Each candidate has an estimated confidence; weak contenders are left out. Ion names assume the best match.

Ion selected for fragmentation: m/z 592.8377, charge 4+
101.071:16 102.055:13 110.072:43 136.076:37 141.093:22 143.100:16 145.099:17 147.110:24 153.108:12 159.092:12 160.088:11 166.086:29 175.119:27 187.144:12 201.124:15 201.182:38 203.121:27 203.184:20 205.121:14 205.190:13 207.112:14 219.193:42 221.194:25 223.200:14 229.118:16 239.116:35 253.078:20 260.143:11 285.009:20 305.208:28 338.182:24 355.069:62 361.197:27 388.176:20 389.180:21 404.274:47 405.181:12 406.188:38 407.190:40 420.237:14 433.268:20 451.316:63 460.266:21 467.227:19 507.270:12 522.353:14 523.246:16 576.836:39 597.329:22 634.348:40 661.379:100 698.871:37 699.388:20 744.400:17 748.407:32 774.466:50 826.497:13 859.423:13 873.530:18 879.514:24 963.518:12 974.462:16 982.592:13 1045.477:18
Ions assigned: 451.316 is y(1) +K[iTRAQ8plex] | 522.353 is y(2) +A | 576.836 is y(7)^2+ | 634.348 is y(8)^2+ +N[Deamidated] | 698.871 is y(9)^2+ +E | 748.407 is y(10)^2+ +V | 433.268 is b(2) +[iTRAQ8plex]-GA | 661.379 is b(4) +LD | 774.466 is b(5) +I | 873.530 is b(6) +V | 102.055 is imm(E)
First choice: [iTRAQ8plex]-GALDIVVEN[Deamidated]TFREPAK[iTRAQ8plex] 0.98
Modified residues: an iTRAQ 8-plex tag on the N-terminus, deamidation on N9 and an iTRAQ 8-plex tag on K16 | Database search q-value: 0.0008 | Source protein: Beta-1,3-glucan-binding protein (P81182) | Position in protein: 495-510

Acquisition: The sample was taken from Penaeus vannamei. Recorded for this sample: material: hepatopancreas; treatment: white spot syndrome virus infection; time: 12 h post infection. Proteins were subjected to digestion with trypsin. Measured on Q Exactive HF.